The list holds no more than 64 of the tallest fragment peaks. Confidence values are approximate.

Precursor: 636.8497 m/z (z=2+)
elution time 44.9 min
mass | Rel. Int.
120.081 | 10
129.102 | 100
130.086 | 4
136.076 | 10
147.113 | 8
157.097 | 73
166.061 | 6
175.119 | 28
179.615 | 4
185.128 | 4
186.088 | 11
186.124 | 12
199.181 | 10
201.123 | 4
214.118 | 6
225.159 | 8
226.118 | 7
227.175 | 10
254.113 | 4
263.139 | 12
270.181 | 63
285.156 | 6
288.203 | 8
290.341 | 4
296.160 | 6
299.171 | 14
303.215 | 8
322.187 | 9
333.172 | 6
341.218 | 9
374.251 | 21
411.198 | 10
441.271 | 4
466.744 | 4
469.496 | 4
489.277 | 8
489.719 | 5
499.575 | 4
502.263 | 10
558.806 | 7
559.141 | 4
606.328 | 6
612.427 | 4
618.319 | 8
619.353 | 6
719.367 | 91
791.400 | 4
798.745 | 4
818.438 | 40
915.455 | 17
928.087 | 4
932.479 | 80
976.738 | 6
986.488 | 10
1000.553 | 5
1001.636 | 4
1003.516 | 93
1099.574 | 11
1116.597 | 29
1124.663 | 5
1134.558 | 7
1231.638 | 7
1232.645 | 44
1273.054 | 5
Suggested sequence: (carb)-ILANVTEDAKR 99%
Chemical formula: C53H93N17O19 | Order taken from the database: none
Ions assigned:
  129.102 a1
  1003.516 y9
  719.367 y6
  932.479 y8
  157.097 b1
  270.181 b2
  818.438 y7
  1116.597 y10
  175.119 y1
  374.251 y3
  915.455 y8-NH3
  299.171 int. LAN
  186.124 int. NV-CO
  186.088 int. AN
  1099.574 y10-NH3
  502.263 y9 2+
  986.488 y9-NH3
  341.218 b3
  618.319 y5
  303.215 y2
  489.277 y4
  558.806 y10 2+
  285.156 int. ANV
  214.118 int. NV
  201.123 int. VT
  466.744 y8 2+
  185.128 int. LA

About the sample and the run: The specimen is from Homo sapiens. The sample: clinical group: histologically normal; time: adult; material: natural killer cells; extract: basic reversed-phase peptide fractionation; method: basic reversed-phase fractionation, LTQ Orbitrap Elite; fraction: 11. The peptides result from digestion with trypsin. Peptides were fragmented with HCD.